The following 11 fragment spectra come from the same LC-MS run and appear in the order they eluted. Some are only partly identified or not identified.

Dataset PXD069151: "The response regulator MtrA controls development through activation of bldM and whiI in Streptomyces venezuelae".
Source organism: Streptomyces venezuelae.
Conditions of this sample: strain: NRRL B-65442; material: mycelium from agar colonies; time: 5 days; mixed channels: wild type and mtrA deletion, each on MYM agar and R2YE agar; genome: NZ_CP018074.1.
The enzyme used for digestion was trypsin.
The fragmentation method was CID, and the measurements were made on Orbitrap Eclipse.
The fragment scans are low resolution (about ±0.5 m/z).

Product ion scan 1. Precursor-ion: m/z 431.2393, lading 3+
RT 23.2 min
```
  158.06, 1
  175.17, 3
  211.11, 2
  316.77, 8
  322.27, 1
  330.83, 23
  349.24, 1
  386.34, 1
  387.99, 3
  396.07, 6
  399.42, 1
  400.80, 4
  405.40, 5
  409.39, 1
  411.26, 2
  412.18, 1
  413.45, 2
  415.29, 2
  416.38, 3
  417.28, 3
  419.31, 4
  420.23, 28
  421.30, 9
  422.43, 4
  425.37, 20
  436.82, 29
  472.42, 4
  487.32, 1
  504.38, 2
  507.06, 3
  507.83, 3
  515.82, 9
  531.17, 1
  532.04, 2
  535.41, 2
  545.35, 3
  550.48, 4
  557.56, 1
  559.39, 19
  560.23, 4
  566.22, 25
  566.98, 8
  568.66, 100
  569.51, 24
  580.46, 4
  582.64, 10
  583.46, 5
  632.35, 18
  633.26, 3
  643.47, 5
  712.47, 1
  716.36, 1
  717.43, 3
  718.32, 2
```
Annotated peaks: 420.23 y4, 535.41 y5 +D, 632.35 y6 +P, 316.77 y6^2, 504.38 b2 +[TMTpro]-QA, 330.83 b3^2 +R, 436.82 b5^2 +PD, 472.42 b6^2 +A, 515.82 b7^2 +S, 559.39 b8^2 +S, 643.47 b3-17, 425.37 precursor-18^3, 421.30 y4 isotope, 633.26 y6 isotope
Peptide call: [TMTpro]-QARPDASSR [95%]
Formula: C46[13C]7H91N17[15N]2O18; Theoretical neutral mass: 1290.6965 Da; Precursor error: -0.3 ppm; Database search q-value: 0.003; From protein: Squalene synthase HpnC (hpnC, A0A5P2ALV3); Precursor neutral mass: 1290.696 Da

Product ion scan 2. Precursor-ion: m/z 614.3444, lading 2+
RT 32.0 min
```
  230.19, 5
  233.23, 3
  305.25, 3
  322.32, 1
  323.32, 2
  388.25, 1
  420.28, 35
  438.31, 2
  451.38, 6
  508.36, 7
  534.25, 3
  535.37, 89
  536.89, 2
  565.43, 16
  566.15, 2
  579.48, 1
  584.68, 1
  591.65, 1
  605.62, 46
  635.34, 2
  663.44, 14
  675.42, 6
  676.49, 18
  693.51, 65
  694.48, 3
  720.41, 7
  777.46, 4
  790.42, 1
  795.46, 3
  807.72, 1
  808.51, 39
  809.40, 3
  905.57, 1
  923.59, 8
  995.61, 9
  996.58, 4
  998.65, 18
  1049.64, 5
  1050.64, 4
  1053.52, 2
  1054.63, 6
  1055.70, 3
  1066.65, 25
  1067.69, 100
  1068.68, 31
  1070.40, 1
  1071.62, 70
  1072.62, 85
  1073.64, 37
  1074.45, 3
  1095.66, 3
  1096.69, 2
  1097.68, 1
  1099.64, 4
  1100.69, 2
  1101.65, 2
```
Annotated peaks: 451.38 y1 +K[TMTpro], 508.36 y2 +G, 565.43 y3 +G, 808.51 y6 +GEG, 420.28 b1 +[TMTpro]-D, 663.44 b4 +GEG, 720.41 b5 +G, 777.46 b6 +G, 605.62 precursor-18^2, 809.40 y6 isotope
Peptide call: [TMTpro]-DGEGGGK[TMTpro] [30%]; anything else [70%]
Precursor neutral mass: 1226.674 Da

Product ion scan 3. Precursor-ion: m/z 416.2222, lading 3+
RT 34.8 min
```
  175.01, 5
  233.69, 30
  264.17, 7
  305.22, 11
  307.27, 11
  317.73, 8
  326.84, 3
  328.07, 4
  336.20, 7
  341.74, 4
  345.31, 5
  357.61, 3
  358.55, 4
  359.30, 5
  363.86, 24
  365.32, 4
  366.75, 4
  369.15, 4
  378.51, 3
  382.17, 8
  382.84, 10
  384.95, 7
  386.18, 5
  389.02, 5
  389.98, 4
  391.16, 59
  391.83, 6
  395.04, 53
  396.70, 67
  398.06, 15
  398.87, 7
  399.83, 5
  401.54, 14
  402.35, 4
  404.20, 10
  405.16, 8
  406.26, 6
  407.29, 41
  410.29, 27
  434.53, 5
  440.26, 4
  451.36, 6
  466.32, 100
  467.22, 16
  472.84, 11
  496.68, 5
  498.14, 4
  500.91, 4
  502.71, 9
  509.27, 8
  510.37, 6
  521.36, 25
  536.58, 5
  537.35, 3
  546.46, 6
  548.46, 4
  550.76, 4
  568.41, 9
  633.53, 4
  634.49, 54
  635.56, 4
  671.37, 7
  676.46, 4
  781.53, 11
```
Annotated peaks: 369.15 y3 +GHR, 466.32 y4 +P, 233.69 y4^2, 307.27 y5^2 +M[Oxidation], 363.86 y6^2 +L, 521.36 b2 +[TMTpro]-TD, 634.49 b3 +L, 781.53 b4 +M[Oxidation], 391.16 b4^2, 410.29 precursor-18^3, 467.22 y4 isotope, 635.56 b3 isotope
Peptide call: [TMTpro]-TDLM[Oxidation]PGHR [85%]; anything else [15%]
Formula: C46[13C]7H88N14[15N]2O16S; Theoretical neutral mass: 1245.6460 Da; Precursor error: -1.0 ppm; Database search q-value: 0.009; Precursor neutral mass: 1245.645 Da

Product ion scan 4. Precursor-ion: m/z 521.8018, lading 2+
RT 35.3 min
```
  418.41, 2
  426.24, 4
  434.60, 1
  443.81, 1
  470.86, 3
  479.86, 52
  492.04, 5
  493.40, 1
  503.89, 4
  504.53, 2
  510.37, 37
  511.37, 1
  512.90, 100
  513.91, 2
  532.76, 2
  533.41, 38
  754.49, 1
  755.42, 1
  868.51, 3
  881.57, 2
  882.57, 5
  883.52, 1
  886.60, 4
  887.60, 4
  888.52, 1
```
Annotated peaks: -
Peptide call: not identified
Precursor neutral mass: 1041.589 Da

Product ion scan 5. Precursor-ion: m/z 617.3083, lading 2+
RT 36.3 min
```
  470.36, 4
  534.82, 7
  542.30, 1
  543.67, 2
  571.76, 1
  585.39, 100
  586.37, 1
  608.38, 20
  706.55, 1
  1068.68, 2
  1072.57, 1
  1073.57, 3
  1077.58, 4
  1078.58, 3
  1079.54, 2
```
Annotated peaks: 470.36 b5^2, 534.82 b6^2 +E, 608.38 precursor-18^2
Peptide call: [TMTpro]-RYVSEEM[Oxidation] [40%]; anything else [60%]
Precursor neutral mass: 1232.602 Da

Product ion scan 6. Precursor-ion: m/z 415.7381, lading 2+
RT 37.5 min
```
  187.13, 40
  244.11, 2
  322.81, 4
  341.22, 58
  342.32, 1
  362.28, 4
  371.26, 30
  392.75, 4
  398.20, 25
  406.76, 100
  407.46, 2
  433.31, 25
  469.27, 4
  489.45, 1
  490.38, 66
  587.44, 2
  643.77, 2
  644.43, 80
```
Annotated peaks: 187.13 y2 +PA, 244.11 y3 +G, 341.22 y4 +P, 398.20 y5 +G, 469.27 y6 +A, 362.28 b1 +[TMTpro]-G, 433.31 b2 +A, 490.38 b3 +G, 587.44 b4 +P, 644.43 b5 +G, 406.76 precursor-18^2
Peptide call: [TMTpro]-GAGPGPA [95%]
Formula: C30[13C]7H60N8[15N]2O11; Theoretical neutral mass: 829.4619 Da; Precursor error: -0.3 ppm; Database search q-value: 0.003; Precursor neutral mass: 829.462 Da

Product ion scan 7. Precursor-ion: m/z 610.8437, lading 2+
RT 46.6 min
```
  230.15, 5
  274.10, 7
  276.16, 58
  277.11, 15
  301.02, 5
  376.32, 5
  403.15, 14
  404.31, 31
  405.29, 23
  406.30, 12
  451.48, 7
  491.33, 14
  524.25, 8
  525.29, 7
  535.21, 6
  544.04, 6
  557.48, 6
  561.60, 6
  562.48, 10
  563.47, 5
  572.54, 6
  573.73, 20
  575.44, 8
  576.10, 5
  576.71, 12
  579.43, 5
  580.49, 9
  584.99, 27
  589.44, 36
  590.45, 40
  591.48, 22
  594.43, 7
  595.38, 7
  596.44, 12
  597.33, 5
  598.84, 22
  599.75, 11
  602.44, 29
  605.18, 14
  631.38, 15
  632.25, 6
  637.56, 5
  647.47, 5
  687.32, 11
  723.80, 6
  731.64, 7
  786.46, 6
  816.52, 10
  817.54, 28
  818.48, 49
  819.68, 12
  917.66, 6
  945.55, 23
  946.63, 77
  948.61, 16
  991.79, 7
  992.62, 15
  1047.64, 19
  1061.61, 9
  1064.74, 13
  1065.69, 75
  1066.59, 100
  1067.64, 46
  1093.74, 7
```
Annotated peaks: 276.16 y2 +TR, 405.29 y3 +E, 631.38 y5 +PE, 817.54 y7 +SV, 404.31 b1 +[TMTpro]-V, 491.33 b2 +S, 590.45 b3 +V, 816.52 b5 +PE, 945.55 b6 +E, 572.54 b3-18, 376.32 a1, 562.48 a3, 917.66 a6, 632.25 y5 isotope
Peptide call: [TMTpro]-VSVPEETR [70%]; anything else [30%]
Precursor neutral mass: 1219.673 Da

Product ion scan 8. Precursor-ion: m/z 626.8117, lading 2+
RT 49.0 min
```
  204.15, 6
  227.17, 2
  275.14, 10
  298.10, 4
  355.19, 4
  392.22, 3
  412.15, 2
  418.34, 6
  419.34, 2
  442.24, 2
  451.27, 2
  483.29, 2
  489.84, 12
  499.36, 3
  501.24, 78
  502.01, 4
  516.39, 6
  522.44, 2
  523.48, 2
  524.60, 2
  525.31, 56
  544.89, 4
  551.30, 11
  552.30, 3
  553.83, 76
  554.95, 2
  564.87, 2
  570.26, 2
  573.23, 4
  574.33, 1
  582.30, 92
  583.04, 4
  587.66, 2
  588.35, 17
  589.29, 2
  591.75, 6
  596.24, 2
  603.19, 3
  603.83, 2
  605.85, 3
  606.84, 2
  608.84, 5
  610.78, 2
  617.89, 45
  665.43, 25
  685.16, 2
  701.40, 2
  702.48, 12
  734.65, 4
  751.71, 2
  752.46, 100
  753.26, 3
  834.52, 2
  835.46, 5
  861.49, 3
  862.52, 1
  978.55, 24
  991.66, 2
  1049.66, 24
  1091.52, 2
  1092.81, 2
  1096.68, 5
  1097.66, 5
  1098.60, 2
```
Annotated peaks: -
Peptide call: unknown
Precursor neutral mass: 1251.609 Da

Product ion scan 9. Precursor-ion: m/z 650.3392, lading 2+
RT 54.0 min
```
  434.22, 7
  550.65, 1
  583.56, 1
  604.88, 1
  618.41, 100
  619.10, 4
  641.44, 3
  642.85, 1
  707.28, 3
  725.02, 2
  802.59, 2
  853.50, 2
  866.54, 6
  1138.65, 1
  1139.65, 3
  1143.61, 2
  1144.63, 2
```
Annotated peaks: -
Peptide call: unknown
Precursor neutral mass: 1298.664 Da

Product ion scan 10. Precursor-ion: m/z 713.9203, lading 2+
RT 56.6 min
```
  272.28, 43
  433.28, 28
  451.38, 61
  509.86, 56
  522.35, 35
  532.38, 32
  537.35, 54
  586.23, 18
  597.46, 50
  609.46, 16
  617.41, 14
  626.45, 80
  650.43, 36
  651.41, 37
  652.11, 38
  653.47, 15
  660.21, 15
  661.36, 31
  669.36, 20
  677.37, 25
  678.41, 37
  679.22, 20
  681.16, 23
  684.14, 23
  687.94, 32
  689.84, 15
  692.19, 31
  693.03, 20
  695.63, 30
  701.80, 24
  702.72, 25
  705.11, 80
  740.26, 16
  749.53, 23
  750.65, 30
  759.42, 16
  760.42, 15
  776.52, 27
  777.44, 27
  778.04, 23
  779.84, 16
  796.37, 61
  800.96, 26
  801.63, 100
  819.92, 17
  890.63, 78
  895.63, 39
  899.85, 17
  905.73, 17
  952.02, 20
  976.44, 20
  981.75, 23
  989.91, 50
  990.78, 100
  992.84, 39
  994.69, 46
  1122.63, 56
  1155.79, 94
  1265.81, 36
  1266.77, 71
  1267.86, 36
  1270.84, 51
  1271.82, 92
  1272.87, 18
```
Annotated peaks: 272.28 y2 +PR, 626.45 y5 +PQE, 895.63 y8 +GLV, 994.69 y9 +V, 433.28 b1 +[TMTpro]-Q, 532.38 b2 +V, 801.63 b5 +GLV, 1155.79 b8 +PQE, 609.46 y5-17, 705.11 precursor-18^2
Peptide call: [TMTpro]-QVGLVPQEPR [60%]; anything else [40%]
Precursor neutral mass: 1425.826 Da

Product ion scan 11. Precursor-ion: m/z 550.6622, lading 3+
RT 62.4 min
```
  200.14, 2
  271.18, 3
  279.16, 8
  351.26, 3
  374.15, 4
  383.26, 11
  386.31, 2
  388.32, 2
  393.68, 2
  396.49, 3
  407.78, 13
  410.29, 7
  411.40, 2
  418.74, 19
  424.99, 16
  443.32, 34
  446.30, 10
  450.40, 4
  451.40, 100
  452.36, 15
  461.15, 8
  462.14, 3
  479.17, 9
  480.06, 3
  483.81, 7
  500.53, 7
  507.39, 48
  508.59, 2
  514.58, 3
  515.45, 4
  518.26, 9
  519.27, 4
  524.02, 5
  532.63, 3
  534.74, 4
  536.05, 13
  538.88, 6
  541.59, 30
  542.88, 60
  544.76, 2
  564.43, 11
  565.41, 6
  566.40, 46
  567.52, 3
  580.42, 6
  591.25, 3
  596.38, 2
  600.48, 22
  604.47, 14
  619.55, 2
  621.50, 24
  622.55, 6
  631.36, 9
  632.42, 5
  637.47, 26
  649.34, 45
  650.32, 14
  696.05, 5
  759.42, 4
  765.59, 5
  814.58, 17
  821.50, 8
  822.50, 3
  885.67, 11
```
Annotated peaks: 451.40 y1 +K[TMTpro], 566.40 y2 +D, 637.47 y3 +A, 765.59 y4 +Q, 383.26 y4^2, 418.74 y5^2 +A, 524.02 y7^2 +PI, 604.47 b3 +[TMTpro]-DLA, 814.58 b5 +PI, 407.78 b5^2, 885.67 b6 +A, 443.32 b6^2, 507.39 b7^2 +Q, 542.88 b8^2 +A, 600.48 b9^2 +D, 452.36 y1 isotope, 567.52 y2 isotope
Peptide call: [TMTpro]-DLAPIAQADK[TMTpro] [95%]
Formula: C61[13C]14H126N14[15N]4O22; Theoretical neutral mass: 1648.9645 Da; Precursor error: +0.2 ppm; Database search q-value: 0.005; From protein: Xaa-Pro aminopeptidase (DEJ46_19355, A0A5P2ATS3); Precursor neutral mass: 1648.965 Da